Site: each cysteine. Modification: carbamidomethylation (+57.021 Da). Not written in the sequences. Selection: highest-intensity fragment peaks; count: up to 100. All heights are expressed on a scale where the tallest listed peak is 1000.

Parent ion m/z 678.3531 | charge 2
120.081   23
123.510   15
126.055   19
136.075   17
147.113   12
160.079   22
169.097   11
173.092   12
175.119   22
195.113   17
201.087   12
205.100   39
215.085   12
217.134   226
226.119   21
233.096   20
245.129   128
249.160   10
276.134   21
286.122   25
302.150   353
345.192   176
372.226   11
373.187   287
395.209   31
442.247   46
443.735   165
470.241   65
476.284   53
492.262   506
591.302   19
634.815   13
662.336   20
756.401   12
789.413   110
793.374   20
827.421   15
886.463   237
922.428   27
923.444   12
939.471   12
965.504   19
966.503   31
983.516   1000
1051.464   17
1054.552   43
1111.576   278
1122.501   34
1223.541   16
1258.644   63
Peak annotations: y1 +R at 175.119, y4 +STL at 476.284, y7 +PTD at 789.413, y7^2 at 395.209, y8 +P at 886.463, y8^2 at 443.735, y9 +P at 983.516, y9^2 at 492.262, y10 +A at 1054.552, y11 +G at 1111.576, y12 +F at 1258.644, b2 +PF at 245.129, b3 +G at 302.150, b4 +A at 373.187, b5 +P at 470.241, y3-NH3 at 372.226, y9-H2O at 965.504, a2 at 217.134, a4 at 345.192, a5 at 442.247, AP internal at 169.097, PP internal at 195.113, GAP internal at 226.119, FGA internal at 276.134, Imm-F at 120.081
Suggested sequence: PFGAPPPTDSTLR
Conf.: 0.99
Modified residues: none; Chemical formula: C61H94N16O19; Precursor mass error: +2.6 ppm; Explained intensity: 89%; Backbone bonds with an ion: 8 of 12; Organism: Mus musculus; Stretches of unproven order: P7-D9, S10-L12

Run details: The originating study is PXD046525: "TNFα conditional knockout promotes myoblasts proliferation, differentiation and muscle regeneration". Organism(s): Mus musculus. Sample details: material: primary myoblasts; genotype: floxed control (Tnf flox); time: 2 days differentiation; extract: nuclear protein fraction. Proteolytic enzyme: trypsin. The instrument in this experiment was Orbitrap Exploris 480; ions were fragmented by HCD.